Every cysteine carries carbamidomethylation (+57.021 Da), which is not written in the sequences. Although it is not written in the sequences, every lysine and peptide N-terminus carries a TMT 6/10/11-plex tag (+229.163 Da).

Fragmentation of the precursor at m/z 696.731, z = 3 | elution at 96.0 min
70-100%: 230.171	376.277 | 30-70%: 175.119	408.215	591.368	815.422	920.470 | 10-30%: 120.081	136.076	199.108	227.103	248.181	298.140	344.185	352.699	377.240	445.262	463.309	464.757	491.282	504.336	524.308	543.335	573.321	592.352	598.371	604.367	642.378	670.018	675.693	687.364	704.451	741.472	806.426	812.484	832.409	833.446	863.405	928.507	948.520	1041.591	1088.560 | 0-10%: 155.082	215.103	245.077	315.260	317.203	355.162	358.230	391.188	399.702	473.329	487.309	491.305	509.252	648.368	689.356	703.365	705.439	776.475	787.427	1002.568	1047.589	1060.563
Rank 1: SQQNQLLVDELSQK
Probability correct: 99%
Theoretical neutral mass: 2087.1628 Da
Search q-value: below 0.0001
From protein: Kinesin heavy chain isoform 5A (Kif5a, P33175)
Protein positions: 509-522
Organism: Mus musculus
Residues whose order the peaks leave open: D9-E10
Marked peaks: intact tag (230.17); b1 (317.20); y1 (376.28); b2 (445.26); y2-17 (487.31); y2 (504.34); b3 (573.32); y3 (591.37); b4 (687.36); y4 (704.45); a5 (787.43); b5 (815.42); b6 (928.51); y6 (948.52); b7 (1041.59); y7 (1047.59)

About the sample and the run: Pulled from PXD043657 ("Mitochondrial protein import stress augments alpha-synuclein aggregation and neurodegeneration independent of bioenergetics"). Species of origin: Mus musculus. Experimental condition: material: spinal cord, Triton X-100 insoluble fraction; extract: 0.5% Triton X-100 insoluble fraction. Digestion protease: trypsin. Measurements were performed with Orbitrap Fusion Lumos as the instrument.